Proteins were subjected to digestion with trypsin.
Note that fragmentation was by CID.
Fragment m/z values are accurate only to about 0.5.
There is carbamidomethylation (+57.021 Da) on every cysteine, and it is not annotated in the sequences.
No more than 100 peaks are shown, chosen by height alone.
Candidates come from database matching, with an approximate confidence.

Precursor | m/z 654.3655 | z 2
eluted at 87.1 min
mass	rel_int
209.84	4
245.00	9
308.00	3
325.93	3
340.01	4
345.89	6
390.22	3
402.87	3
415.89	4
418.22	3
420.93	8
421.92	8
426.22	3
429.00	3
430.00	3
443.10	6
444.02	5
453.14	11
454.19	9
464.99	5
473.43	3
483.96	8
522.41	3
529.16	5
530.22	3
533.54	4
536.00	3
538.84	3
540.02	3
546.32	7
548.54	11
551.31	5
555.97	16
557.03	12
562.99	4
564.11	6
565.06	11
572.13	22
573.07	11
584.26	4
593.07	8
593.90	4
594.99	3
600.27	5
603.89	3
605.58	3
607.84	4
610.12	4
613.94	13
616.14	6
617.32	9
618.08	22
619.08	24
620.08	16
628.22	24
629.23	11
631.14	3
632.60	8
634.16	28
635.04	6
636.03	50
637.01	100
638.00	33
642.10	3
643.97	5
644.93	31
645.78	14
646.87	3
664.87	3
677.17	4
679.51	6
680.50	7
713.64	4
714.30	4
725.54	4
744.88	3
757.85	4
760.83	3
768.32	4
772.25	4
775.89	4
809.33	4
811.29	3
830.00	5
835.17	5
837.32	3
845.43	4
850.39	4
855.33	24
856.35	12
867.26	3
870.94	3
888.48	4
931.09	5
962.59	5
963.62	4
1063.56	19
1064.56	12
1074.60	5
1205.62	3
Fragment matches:
245.00: y2
855.33: y7
453.14: b4
679.51: b6
962.59: b8
1063.56: b9
837.32: y7-18
644.93: parent-18^2
856.35: y7 isotope
1064.56: b9 isotope
Peptide call: IILLPEPWTPE
Certainty: 50%